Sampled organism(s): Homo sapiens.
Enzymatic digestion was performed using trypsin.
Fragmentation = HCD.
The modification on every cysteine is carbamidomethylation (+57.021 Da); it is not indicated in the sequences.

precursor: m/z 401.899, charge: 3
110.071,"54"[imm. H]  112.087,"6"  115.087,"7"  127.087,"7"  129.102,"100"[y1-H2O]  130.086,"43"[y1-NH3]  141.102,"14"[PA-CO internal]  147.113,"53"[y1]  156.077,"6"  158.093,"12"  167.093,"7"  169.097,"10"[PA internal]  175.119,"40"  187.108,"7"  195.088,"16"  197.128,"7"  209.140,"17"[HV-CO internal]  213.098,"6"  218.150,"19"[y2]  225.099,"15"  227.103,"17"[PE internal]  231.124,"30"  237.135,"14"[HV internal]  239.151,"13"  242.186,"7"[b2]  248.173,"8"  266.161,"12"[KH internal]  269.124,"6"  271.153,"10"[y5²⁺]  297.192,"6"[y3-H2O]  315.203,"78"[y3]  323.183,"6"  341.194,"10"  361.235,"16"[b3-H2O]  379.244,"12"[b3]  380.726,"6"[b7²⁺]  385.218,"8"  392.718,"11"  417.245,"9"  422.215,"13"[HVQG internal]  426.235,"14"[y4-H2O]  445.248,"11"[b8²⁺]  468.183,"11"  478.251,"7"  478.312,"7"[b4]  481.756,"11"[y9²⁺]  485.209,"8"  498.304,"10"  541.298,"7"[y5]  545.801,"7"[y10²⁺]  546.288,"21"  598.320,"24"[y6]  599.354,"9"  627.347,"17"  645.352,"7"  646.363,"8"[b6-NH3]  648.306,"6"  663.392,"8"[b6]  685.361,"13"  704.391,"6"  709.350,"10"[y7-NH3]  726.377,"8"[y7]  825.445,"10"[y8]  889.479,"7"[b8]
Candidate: LKHVQGPEPAK (0.99)
Chemical formula: C54H90N16O15
Monoisotopic mass: 1202.6772 Da
Explained intensity: 64%
From protein: Cingulin (CGN, Q9P2M7)
Organism: Homo sapiens